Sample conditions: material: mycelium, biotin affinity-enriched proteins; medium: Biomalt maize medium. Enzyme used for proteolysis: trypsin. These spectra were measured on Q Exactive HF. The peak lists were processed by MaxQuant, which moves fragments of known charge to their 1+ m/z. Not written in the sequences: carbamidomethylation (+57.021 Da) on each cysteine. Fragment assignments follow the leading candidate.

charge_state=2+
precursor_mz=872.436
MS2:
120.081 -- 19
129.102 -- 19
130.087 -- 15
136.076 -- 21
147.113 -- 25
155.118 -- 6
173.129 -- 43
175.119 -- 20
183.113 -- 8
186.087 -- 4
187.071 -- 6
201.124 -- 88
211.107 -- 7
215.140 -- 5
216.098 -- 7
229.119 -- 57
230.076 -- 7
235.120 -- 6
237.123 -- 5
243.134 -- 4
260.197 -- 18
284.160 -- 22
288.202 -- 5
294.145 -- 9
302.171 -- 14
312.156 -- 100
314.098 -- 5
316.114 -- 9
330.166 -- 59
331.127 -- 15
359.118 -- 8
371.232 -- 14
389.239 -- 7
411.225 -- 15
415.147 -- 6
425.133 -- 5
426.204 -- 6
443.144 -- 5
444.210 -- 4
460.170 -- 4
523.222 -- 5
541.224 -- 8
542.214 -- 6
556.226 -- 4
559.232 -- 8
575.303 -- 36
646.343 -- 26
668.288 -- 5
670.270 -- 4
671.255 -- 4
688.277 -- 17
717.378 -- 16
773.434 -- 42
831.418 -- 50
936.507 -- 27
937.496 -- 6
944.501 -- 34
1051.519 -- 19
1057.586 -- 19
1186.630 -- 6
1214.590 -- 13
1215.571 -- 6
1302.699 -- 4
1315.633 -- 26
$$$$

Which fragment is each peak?
175.119 [y(1) +R], 288.202 [y(2) +L], 773.434 [y(7)], 936.507 [y(8) +Y], 1051.519 [y(9) +D], 1214.590 [y(10) +Y], 1315.633 [y(11) +T], 229.119 [b(2) +DL], 330.166 [b(3) +T], 211.107 [b(2)-H2O], 312.156 [b(3)-H2O], 411.225 [b(4)-H2O], 201.124 [a(2)], 302.171 [a(3)], 215.140 [internal LT], 371.232 [internal SAVL], 136.076 [imm(Y)]

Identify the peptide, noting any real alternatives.
DLTVTYDYPMSAVLR, 99%

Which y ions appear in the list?
y1, y2, y7, y8, y9, y10 and y11.